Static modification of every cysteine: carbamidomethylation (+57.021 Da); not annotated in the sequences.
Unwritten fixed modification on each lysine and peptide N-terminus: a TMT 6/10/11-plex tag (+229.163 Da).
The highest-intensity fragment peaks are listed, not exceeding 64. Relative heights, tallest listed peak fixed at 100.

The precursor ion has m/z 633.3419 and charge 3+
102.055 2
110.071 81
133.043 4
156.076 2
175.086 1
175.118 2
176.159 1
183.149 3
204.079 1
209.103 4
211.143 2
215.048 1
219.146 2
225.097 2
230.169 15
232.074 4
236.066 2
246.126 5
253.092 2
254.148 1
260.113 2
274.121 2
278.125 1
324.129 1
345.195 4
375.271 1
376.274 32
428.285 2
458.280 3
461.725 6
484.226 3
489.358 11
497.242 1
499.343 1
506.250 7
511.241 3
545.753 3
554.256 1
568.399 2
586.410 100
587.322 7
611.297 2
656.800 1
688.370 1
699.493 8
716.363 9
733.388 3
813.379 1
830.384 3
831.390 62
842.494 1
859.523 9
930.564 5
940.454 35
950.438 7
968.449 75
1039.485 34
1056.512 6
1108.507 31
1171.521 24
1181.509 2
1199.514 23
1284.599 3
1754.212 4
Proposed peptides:
- DLEEDHACIPLK 99%
PTMs: only the fixed ones
Elemental formula: C77[13C]8H138N18[15N]2O26S
Calculated monoisotopic mass: 1897.0021 Da
Cleavages seen: 11 of 11
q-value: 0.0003
Neutral mass: 1897.004 Da
Residues whose order the peaks leave open: none
Identified fragments:
102.06	immonium E
110.07	immonium H
133.04	immonium C(cam)
183.15	int(IP-CO)
204.08	int(AC-CO)
209.10	int(HA)
211.14	int(IP)
225.10	int(DH-CO)
230.17	whole tag
232.07	int(AC)
246.13	int(CI-CO)
253.09	int(DH)
274.12	int(CI)
324.13	int(DHA)
345.20	b1+
376.27	y1+
458.28	b2+
489.36	y2+
511.24	b7-H2O++
568.40	y3-H2O+
586.41	y3+
587.32	b3+
656.80	b9++
688.37	a4+
699.49	y4+
716.36	b4+
813.38	b5-H2O+
831.39	b5+
842.49	y5-NH3+
859.52	y5+
930.56	y6+
940.45	a6+
950.44	b6-H2O+
968.45	b6+
1039.49	b7+
1171.52	a8+
1181.51	b8-H2O+
1199.51	b8+

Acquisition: Sampled organism(s): Nematostella vectensis. Recorded for this sample: material: decellularized mesoglea (extracellular matrix). The protein sample was treated with trypsin for digestion. Analysis was carried out on Q Exactive.